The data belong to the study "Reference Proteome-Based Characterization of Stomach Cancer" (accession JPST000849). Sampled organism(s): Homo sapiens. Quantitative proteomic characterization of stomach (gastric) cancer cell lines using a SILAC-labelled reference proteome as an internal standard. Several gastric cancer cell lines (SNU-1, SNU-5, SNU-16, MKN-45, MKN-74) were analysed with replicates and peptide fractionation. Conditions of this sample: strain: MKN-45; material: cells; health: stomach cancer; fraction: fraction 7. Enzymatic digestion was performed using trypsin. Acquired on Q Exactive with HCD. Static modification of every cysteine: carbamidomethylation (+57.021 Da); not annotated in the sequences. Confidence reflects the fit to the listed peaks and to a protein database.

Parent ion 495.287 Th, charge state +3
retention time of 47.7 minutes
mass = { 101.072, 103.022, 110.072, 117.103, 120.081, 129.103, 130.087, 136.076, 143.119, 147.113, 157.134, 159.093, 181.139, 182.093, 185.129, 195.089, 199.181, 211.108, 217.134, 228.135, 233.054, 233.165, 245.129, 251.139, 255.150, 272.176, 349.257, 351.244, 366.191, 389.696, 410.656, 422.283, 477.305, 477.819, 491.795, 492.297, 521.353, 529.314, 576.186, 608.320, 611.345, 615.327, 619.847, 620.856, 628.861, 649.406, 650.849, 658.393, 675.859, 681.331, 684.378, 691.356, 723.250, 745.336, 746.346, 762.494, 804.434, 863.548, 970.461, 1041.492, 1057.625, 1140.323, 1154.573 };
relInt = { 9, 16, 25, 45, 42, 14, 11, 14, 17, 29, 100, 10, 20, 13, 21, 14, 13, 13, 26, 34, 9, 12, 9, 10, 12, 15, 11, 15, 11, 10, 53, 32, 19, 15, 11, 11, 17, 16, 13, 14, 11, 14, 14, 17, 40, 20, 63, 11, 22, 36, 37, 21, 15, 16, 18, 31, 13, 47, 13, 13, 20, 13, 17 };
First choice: VQAQGHTLQVAGLR[+6.0201] [99%]
Theoretical neutral mass: 1482.8362 Da | Intensity explained: 31% | Bonds covered: 9 of 13 | From protein: Aldehyde dehydrogenase family 16 member A1 (ALDH16A1, Q8IZ83) | Position in protein: 638-651 | Organism: Homo sapiens | Precursor neutral mass: 1482.839 Da
Fragment annotation: 101.072 = Imm-Q | 110.072 = Imm-H | 181.139 = y1 | 211.108 = b2-NH3 | 228.135 = b2 | 351.244 = y3 | 422.283 = y4 | 491.795 = y9-H2O++ | 492.297 = y9-NH3++ | 521.353 = y5 | 529.314 = y10++ | 619.847 = y12-H2O++ | 628.861 = y12++ | 649.406 = y6 | 684.378 = y13-NH3++ | 762.494 = y7 | 863.548 = y8 | 1057.625 = y10